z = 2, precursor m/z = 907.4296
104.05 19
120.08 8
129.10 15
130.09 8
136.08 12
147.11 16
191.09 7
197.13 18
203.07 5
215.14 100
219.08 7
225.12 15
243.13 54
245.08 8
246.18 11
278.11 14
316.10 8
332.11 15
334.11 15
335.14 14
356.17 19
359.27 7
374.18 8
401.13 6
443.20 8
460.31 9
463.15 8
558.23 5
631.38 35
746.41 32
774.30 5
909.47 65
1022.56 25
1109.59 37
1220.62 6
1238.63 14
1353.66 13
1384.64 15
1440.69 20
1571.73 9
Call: EIMSDESLYDGNTLVK
Chance of being right: 99%
Competing matches: none close
PTMs: none | Formula: C77H124N18O30S | Error: -0.3 ppm | Intensity explained: 90% | Bonds covered: 13 of 15 | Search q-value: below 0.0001 | Observed mass: 1812.845 Da
Fragment assignments:
104.05 19 imm(M)
120.08 8 unknown
129.10 15 y1-H2O
130.09 8 y1-NH3
136.08 12 imm(Y)
147.11 16 y1
191.09 7 int(MS-CO)
197.13 18 unknown
203.07 5 int(SD)
215.14 100 a2
219.08 7 int(MS)
225.12 15 b2-H2O
243.13 54 b2
245.08 8 int(DE)
246.18 11 y2
278.11 14 unknown
316.10 8 int(MSD-H2O)
332.11 15 int(SDE)
334.11 15 int(MSD)
335.14 14 unknown
356.17 19 b3-H2O
359.27 7 y3
374.18 8 b3
401.13 6 unknown
443.20 8 b4-H2O
460.31 9 y4
463.15 8 int(MSDE)
558.23 5 b5-H2O
631.38 35 y6
746.41 32 y7
774.30 5 b7-H2O
909.47 65 y8
1022.56 25 y9
1109.59 37 y10
1220.62 6 y11-H2O
1238.63 14 y11
1353.66 13 y12
1384.64 15 unknown
1440.69 20 y13
1571.73 9 y14

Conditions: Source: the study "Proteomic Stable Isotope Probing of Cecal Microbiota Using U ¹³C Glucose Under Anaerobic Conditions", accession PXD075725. Experimental condition: organism: mouse cecal microbiota; treatment: 100% U-13C glucose labelling; medium: deoxygenated M9 medium with 0.3 g/L sodium thioglycolate; setting: anaerobic incubation. The peptides result from digestion with trypsin. Data were collected with HCD fragmentation on Orbitrap Fusion Lumos.